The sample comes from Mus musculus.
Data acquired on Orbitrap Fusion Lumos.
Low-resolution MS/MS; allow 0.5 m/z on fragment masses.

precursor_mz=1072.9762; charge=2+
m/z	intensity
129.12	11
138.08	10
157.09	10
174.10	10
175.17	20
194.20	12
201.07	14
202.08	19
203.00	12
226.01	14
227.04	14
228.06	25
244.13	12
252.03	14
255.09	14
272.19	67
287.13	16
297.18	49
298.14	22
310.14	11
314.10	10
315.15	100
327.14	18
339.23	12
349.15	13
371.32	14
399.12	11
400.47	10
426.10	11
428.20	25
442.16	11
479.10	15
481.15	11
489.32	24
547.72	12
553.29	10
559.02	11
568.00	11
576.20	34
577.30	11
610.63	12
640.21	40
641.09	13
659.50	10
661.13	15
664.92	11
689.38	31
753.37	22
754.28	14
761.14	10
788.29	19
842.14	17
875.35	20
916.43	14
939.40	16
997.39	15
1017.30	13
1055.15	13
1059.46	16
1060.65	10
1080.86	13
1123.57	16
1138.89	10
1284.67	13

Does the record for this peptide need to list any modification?
Yes. To report: oxidation on M12 and oxidation on M18.

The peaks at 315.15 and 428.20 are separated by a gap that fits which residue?
The distance between the peaks is 113.05, which fits the residue mass of leucine or isoleucine (L/I), 113.08.

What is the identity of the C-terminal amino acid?
Arginine (R)

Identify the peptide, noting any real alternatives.
  NSLLAGGDDDTM[Oxidation]SVISGM[Oxidation]SSR (99%)

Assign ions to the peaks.
157.09 [y(1)-H2O], 174.10 [a(2)], 175.17 [y(1)], 202.08 [b(2)], 244.13 [y(2)-H2O], 287.13 [a(3)], 297.18 [b(3)-H2O], 315.15 [b(3)], 349.15 [y(3)], 428.20 [b(4)], 553.29 [y(5)], 640.21 [y(6)], 641.09 [y(6) M+1], 753.37 [y(7)], 939.40 [y(9)], 1059.46 [b(11)], 1060.65 [b(11) M+1]

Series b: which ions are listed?
b2, b3, b4 and b11.

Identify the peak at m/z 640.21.
Identity of m/z 640.21: y(6) - the last 6 residues (SGMSSR), charge 1+.